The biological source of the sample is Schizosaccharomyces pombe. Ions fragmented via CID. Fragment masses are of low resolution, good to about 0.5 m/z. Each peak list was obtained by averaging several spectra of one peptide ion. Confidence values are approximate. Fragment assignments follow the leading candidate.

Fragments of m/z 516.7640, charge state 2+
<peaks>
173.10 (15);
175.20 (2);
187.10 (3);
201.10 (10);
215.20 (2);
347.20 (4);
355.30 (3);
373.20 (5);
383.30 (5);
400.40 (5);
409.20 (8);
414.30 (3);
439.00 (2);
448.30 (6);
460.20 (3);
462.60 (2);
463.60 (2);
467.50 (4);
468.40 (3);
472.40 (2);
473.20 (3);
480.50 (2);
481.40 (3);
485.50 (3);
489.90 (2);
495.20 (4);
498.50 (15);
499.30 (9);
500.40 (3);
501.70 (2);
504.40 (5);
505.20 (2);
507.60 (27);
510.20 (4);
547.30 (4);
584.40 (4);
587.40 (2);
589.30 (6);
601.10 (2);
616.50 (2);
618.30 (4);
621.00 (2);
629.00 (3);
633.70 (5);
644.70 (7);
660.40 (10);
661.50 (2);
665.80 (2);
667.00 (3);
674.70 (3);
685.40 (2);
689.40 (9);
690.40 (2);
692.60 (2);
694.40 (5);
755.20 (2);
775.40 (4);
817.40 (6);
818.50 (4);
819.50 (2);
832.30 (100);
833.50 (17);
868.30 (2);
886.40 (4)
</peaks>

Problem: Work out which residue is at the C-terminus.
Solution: Residue: lysine (K).

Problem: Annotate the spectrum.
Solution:
173.10	a2
201.10	b2
373.20	b4
460.20	y4
507.60	p-H2O^2
589.30	y5
660.40	y6
661.50	y6 M+1
775.40	y7
832.30	y8
886.40	b9

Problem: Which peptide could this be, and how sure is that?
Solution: SLGDAEEALK (high, 99%)

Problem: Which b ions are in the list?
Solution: b2, b4 and b9.